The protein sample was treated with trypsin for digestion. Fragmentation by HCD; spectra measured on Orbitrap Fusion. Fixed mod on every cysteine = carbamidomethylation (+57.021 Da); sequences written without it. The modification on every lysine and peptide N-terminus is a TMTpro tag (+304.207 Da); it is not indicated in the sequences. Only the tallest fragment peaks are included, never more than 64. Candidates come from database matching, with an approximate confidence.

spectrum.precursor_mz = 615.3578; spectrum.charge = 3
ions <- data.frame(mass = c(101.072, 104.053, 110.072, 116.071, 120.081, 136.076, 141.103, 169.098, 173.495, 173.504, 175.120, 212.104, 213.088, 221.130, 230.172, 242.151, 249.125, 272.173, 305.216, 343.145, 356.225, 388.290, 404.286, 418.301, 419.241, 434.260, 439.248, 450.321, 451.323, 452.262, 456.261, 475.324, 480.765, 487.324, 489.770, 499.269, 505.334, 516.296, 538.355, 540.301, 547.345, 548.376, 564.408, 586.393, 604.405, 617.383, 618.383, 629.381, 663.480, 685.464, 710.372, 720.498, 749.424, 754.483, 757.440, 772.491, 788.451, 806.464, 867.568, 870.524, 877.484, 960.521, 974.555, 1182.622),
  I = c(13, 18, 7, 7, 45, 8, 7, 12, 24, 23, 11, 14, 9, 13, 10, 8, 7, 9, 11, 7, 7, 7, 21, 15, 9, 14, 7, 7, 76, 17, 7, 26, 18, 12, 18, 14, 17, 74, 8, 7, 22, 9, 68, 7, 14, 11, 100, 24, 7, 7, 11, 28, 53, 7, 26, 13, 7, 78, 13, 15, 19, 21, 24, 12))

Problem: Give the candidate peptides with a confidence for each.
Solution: VTVSDPALQIPPFR
ID confidence: confident
Alternative assignments: nothing close

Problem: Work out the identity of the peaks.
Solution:
Imm-Q	101.072
Imm-F	120.081
y1	175.120
whole tag	305.216
b1	404.286
y3	419.241
b2-H2O	487.324
y4-NH3	499.269
b2	505.334
y4	516.296
b3-H2O	586.393
b3	604.405
y5	629.381
y6	757.440
b5-H2O	788.451
b5	806.464
y7	870.524
b7	974.555
Probable second peptide in the scan: ELAMQTFGVLK, charge 3, m/z 615.70; its peaks: y1 451.323, b2 547.345, y2 564.408, b3 618.383, y3 663.480, y4 720.498, b4 749.424, y5 867.568, b5 877.484, b8 1182.622